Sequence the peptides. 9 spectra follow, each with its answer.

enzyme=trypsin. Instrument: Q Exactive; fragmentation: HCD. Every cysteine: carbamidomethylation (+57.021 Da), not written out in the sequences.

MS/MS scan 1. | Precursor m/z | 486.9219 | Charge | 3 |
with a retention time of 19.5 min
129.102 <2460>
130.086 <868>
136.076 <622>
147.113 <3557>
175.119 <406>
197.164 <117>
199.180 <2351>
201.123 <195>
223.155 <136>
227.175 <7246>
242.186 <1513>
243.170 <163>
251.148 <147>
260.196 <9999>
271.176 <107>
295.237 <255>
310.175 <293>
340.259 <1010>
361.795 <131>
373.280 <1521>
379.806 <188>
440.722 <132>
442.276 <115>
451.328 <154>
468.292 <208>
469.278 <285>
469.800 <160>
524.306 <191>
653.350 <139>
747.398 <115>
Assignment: IKQDGTYETIYK (strong)
Mass error: +2.5 ppm; Cleavages seen: 5 of 11; Precursor neutral mass: 1457.744 Da
Ions assigned: 147.113 (y1+), 310.175 (y2+), 524.306 (y4+), 653.350 (y5+), 242.186 (b2+), 129.102 (y1-H2O+), 130.086 (y1-NH3+), 136.076 (Imm-Y)

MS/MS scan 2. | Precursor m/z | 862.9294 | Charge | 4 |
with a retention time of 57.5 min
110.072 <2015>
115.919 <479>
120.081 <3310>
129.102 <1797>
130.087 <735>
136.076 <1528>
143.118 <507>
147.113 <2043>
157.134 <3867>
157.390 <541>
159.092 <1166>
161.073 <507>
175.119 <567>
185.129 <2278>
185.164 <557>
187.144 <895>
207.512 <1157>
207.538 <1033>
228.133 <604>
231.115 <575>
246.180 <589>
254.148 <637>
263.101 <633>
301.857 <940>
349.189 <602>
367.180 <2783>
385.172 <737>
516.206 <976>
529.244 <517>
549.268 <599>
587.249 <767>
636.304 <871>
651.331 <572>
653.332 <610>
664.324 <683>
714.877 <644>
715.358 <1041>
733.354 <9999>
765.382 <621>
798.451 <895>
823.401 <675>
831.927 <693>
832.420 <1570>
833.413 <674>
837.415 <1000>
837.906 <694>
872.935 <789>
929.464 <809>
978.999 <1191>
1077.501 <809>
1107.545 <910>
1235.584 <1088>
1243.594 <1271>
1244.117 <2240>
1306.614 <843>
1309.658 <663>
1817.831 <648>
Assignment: ALSEQGISAEHLAQATHLVWATGGGMVPSAEMAK (strong)
Mass error: -0.9 ppm; Cleavages seen: 13 of 33; Precursor neutral mass: 3447.688 Da
Ions assigned: 147.113 (y1+), 349.189 (y3+), 549.268 (y5+), 636.304 (y6+), 733.354 (y7+), 367.180 (y7++), 832.420 (y8+), 1077.501 (y11+), 1235.584 (y13+), 1306.614 (y14+), 185.129 (b2+), 872.935 (b17++), 929.464 (b18++), 978.999 (b19++), 129.102 (y1-H2O+), 130.087 (y1-NH3+), 254.148 (b3-H2O+), 157.134 (a2+), 231.115 (MV internal), 385.172 (PSAE internal), 587.249 (PSAEMA internal), 110.072 (Imm-H), 159.092 (Imm-W)

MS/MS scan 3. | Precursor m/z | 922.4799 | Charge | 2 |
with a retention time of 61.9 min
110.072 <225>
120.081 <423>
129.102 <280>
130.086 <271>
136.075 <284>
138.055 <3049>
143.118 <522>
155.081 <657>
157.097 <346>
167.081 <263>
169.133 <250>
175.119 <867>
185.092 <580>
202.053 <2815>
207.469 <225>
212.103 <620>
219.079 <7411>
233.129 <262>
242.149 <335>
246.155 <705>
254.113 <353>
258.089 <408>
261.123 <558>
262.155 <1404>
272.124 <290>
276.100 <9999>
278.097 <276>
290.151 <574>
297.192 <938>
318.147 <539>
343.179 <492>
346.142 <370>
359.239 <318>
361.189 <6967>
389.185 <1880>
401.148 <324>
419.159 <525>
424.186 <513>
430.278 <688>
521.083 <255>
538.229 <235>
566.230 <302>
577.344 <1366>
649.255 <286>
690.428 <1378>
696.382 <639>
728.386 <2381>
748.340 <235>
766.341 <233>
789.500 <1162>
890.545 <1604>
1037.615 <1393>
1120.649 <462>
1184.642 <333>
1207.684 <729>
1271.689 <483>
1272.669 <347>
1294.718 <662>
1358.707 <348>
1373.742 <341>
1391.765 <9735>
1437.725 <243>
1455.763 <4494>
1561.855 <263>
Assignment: AM[Oxidation]GIPSSM[Oxidation]FTVIFAIAR (very strong)
Mass error: +4.4 ppm; Cleavages seen: 15 of 16; Precursor neutral mass: 1842.945 Da
Ions assigned: 175.119 (y1+), 246.155 (y2+), 359.239 (y3+), 430.278 (y4+), 577.344 (y5+), 690.428 (y6+), 789.500 (y7+), 890.545 (y8+), 1037.615 (y9+), 1184.642 (y10+), 1271.689 (y11+), 1358.707 (y12+), 1455.763 (y13+), 728.386 (y13++), 219.079 (b2+), 276.100 (b3+), 389.185 (b4+), 1120.649 (y10-CH4SO+), 1207.684 (y11-CH4SO+), 1294.718 (y12-CH4SO+), 1391.765 (y13-CH4SO+), 696.382 (y13-CH4SO++), 155.081 (b2-CH4SO+), 212.103 (b3-CH4SO+), 258.089 (b3-H2O+), 361.189 (a4+), 157.097 (PS-CO internal), 167.081 (PS-H2O internal), 185.092 (PS internal), 254.113 (PSS-H2O internal), 272.124 (PSS internal), 318.147 (M[Oxidation]GI internal), 419.159 (PSSM[Oxidation] internal), 566.230 (PSSM[Oxidation]F internal), 120.081 (Imm-F)

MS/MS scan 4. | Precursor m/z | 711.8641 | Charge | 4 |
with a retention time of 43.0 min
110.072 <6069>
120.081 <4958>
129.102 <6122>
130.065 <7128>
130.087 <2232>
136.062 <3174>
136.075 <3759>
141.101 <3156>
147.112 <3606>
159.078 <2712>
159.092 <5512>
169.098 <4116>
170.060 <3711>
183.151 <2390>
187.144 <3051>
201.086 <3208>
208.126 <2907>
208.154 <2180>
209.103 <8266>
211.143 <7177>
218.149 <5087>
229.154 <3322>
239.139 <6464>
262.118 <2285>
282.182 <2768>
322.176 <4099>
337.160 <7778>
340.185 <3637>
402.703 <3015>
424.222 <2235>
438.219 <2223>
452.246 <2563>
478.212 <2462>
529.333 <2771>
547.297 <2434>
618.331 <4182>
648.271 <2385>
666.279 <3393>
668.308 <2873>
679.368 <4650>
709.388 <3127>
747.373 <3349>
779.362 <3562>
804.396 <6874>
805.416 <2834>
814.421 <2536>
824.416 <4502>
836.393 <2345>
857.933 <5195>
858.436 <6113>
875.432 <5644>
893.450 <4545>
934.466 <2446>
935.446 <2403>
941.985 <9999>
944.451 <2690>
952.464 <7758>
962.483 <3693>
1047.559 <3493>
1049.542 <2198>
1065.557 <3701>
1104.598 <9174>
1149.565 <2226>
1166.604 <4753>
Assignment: AHQPLAEGASPASGTDHLGPTAVFNSLAK (very strong)
Mass error: +2.5 ppm; Cleavages seen: 16 of 28; Precursor neutral mass: 2843.427 Da
Ions assigned: 147.112 (y1+), 218.149 (y2+), 679.368 (y6+), 340.185 (y6++), 1104.598 (y11+), 452.246 (y13+++), 814.421 (y16++), 857.933 (y17++), 893.450 (y18++), 941.985 (y19++), 1049.542 (y22++), 1149.565 (y24++), 209.103 (b2+), 337.160 (b3+), 547.297 (b5+), 618.331 (b6+), 747.373 (b7+), 804.396 (b8+), 402.703 (b8++), 875.432 (b9+), 438.219 (b9++), 129.102 (y1-H2O+), 130.087 (y1-NH3+), 805.416 (y16-H2O++), 944.451 (b10-H2O+), 141.101 (PA-CO internal), 169.098 (PA internal), 201.086 (AE internal), 211.143 (PL internal), 262.118 (FN internal), 282.182 (PLA internal), 110.072 (Imm-H), 120.081 (Imm-F), 858.436 (y17++ iso1)

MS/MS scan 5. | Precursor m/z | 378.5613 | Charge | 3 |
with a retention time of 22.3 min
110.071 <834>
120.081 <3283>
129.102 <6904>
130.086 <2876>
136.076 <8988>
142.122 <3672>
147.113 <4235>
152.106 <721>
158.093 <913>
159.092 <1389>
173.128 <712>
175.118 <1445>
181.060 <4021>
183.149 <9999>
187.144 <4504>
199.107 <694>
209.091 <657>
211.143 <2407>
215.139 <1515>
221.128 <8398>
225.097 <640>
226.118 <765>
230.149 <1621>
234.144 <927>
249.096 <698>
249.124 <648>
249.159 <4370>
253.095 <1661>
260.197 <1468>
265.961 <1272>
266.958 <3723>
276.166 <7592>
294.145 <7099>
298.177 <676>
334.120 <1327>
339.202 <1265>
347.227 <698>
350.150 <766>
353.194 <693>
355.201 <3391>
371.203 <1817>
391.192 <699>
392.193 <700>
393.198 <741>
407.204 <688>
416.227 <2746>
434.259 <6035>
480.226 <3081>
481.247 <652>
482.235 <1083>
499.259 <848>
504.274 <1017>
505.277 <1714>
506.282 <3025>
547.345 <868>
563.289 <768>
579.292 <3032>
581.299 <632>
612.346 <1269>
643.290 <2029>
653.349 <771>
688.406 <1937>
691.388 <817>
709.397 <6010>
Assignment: ITPLPLQHSK (very strong)
Mass error: +1.4 ppm; Cleavages seen: 7 of 9; Precursor neutral mass: 1132.662 Da
Ions assigned: 147.113 (y1+), 234.144 (y2+), 371.203 (y3+), 499.259 (y4+), 612.346 (y5+), 709.397 (y6+), 355.201 (y6++), 215.139 (b2+), 129.102 (y1-H2O+), 130.086 (y1-NH3+), 353.194 (y3-H2O+), 481.247 (y4-H2O+), 482.235 (y4-NH3+), 691.388 (y6-H2O+), 187.144 (a2+), 339.202 (PLQ internal), 563.289 (PLQHS internal), 110.071 (Imm-H)

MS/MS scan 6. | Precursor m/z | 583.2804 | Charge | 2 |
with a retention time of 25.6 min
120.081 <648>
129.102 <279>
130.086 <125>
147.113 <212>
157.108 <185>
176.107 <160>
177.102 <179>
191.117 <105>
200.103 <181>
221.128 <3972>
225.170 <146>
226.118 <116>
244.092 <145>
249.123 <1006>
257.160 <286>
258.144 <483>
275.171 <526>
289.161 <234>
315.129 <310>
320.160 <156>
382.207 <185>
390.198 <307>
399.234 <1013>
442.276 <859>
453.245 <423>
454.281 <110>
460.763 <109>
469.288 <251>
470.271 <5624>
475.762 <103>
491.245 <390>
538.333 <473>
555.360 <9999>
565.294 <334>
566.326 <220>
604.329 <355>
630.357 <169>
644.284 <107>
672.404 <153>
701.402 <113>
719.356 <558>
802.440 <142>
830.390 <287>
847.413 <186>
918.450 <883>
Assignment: DTM[Oxidation]TALLDNR (strong)
Mass error: +1.5 ppm; Cleavages seen: 4 of 9; Precursor neutral mass: 1164.546 Da
Ions assigned: 289.161 (y2+), 630.357 (y5+), 701.402 (y6+), 802.440 (y7+), 157.108 (y1-H2O+)

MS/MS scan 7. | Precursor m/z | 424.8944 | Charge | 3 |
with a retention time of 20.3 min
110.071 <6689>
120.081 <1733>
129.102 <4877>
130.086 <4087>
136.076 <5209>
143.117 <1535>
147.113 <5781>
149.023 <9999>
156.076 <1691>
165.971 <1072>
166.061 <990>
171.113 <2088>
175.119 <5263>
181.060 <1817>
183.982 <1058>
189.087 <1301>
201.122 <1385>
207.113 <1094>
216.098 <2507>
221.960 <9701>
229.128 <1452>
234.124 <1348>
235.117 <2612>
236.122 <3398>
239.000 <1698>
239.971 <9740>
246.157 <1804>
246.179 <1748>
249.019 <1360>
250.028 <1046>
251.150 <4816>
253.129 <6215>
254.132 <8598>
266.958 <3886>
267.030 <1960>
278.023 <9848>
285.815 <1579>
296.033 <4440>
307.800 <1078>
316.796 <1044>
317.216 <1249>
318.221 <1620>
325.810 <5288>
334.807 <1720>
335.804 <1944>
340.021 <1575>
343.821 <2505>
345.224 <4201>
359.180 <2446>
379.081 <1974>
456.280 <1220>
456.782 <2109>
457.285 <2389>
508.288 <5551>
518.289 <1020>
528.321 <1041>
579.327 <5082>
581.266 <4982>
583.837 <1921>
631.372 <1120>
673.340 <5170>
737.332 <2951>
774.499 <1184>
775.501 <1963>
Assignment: LHSQDIAYVAR (very strong)
Mass error: -0.7 ppm; Cleavages seen: 7 of 10; Precursor neutral mass: 1271.661 Da
Ions assigned: 175.119 (y1+), 246.157 (y2+), 345.224 (y3+), 508.288 (y4+), 579.327 (y5+), 251.150 (b2+), 581.266 (b5+), 229.128 (y2-NH3+), 110.071 (Imm-H), 136.076 (Imm-Y)

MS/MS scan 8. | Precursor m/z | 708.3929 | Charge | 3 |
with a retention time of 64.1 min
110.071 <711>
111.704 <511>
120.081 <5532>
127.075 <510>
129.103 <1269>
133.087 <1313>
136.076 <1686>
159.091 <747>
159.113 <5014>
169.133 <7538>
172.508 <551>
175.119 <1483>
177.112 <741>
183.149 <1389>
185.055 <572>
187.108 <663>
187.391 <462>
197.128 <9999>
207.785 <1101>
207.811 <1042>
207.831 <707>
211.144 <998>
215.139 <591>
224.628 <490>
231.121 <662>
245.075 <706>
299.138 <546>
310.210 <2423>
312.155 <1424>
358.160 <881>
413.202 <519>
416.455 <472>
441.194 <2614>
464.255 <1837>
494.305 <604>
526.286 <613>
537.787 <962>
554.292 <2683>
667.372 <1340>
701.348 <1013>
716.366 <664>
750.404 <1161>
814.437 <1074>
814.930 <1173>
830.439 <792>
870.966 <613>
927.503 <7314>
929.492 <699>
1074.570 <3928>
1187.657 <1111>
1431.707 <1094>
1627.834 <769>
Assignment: SVPVLPVDEIFPYLHLER (very strong)
Mass error: +5.0 ppm; Cleavages seen: 9 of 17; Precursor neutral mass: 2122.157 Da
Ions assigned: 175.119 (y1+), 830.439 (y6+), 927.503 (y7+), 464.255 (y7++), 1074.570 (y8+), 537.787 (y8++), 1187.657 (y9+), 1431.707 (y11+), 716.366 (y11++), 1627.834 (y13+), 814.437 (y13++), 870.966 (y14++), 187.108 (b2+), 159.113 (a2+), 169.133 (VP-CO internal), 183.149 (LP-CO internal), 197.128 (VP internal), 211.144 (LP internal), 245.075 (DE internal), 310.210 (PVL internal), 312.155 (PVD internal), 358.160 (DEI internal), 441.194 (PVDE internal), 701.348 (PVDEIF internal), 110.071 (Imm-H), 120.081 (Imm-F), 136.076 (Imm-Y)

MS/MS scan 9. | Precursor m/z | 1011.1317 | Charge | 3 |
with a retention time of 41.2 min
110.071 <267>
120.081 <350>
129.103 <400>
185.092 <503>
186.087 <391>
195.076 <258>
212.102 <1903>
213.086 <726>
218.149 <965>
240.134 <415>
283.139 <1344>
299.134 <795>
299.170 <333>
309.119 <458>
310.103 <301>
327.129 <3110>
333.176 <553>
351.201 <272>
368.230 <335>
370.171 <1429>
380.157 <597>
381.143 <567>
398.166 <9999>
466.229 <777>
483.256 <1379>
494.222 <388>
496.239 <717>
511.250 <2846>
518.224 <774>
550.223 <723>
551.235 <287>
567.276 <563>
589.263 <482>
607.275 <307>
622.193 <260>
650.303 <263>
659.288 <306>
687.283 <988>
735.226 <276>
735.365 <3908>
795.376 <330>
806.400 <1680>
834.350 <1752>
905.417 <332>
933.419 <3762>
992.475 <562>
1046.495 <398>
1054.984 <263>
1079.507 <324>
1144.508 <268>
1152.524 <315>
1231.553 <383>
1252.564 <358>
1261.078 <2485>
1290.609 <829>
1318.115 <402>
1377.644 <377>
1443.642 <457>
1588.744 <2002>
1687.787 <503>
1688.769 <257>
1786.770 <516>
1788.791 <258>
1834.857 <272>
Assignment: DPNAIPADEHHFVPNSPNSWAPAAYDAK (strong)
Mass error: -5.4 ppm; Cleavages seen: 16 of 27; Precursor neutral mass: 3030.373 Da
Ions assigned: 218.149 (y2+), 333.176 (y3+), 496.239 (y4+), 567.276 (y5+), 735.365 (y7+), 806.400 (y8+), 992.475 (y9+), 1079.507 (y10+), 1290.609 (y12+), 1377.644 (y13+), 1588.744 (y15+), 1834.857 (y17+), 1261.078 (y23++), 213.086 (b2+), 327.129 (b3+), 398.166 (b4+), 511.250 (b5+), 129.103 (y1-H2O+), 1252.564 (y23-NH3++), 195.076 (b2-H2O+), 309.119 (b3-H2O+), 310.103 (b3-NH3+), 380.157 (b4-H2O+), 381.143 (b4-NH3+), 494.222 (b5-NH3+), 185.092 (a2+), 299.134 (a3+), 370.171 (a4+), 483.256 (a5+), 186.087 (NA internal), 212.102 (PN internal), 240.134 (APA internal), 283.139 (PNA internal), 299.170 (NAI internal), 518.224 (PAAYD internal), 550.223 (PADEH internal), 551.235 (EHHF internal), 589.263 (PAAYDA internal), 687.283 (PADEHH internal), 110.071 (Imm-H), 120.081 (Imm-F)